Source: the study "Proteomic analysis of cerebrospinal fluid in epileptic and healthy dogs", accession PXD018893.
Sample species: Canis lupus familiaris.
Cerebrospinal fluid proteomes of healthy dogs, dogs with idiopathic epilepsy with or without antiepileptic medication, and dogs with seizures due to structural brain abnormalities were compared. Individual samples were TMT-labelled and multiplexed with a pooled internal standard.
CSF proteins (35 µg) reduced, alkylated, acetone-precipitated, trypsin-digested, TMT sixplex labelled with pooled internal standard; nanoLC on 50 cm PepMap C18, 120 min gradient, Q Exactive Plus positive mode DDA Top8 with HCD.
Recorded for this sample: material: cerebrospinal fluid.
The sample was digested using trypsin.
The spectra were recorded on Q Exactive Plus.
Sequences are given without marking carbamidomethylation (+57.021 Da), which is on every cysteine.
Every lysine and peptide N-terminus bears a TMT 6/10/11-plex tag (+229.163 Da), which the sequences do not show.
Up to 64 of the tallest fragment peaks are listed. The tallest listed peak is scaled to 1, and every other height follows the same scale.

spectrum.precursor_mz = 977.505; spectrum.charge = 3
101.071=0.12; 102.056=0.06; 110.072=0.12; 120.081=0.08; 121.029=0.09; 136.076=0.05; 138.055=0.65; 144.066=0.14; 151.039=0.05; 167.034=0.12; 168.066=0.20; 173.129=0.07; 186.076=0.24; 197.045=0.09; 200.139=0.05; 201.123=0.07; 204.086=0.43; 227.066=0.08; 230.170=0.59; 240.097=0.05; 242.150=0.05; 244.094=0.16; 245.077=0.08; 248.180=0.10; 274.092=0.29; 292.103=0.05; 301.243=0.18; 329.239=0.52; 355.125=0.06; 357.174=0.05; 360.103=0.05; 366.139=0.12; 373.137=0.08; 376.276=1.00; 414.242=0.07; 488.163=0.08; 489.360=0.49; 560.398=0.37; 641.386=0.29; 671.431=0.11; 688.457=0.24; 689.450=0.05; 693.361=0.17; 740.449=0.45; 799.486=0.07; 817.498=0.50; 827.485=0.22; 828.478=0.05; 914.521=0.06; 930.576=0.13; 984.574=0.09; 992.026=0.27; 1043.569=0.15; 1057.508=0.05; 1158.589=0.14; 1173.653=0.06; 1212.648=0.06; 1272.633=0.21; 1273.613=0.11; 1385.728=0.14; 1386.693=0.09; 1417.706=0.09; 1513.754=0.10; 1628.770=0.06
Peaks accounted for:
mz,ion
376.276,y1
489.360,y2
560.398,y3
688.457,y4
817.498,y5
930.576,y6
1173.653,y8
329.239,b1
641.386,b4
740.449,b5
827.485,b6
914.521,b7
1043.569,b8
1158.589,b9
1272.633,b10
1385.728,b11
1513.754,b12
1628.770,b13
671.431,y4-NH3
799.486,y5-H2O
301.243,a1
227.066,int(ED-H2O)
242.150,int(LQ)
244.094,int(QD)
245.077,int(ED)
355.125,int(QDE-H2O)
357.174,int(LQD)
360.103,int(DED)
373.137,int(QDE)
488.163,int(QDED)
101.071,immonium Q
102.056,immonium E
230.170,tag ion
Possible peptides:
* VPSQVSSEDNLQDEDQIEQAIK (0.99)
Mods: only the fixed ones
Molecular formula: C118[13C]8H206N30[15N]2O47
Calculated mass: 2929.4922 Da
Explained intensity: 63%
Backbone bonds with an ion: 18 of 21
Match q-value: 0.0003
Protein match: Secretogranin-2 (SCG2, A0A8I3NTU0)
Position in protein: 528-549
Taxon: Canis lupus
Measured neutral mass: 2929.493 Da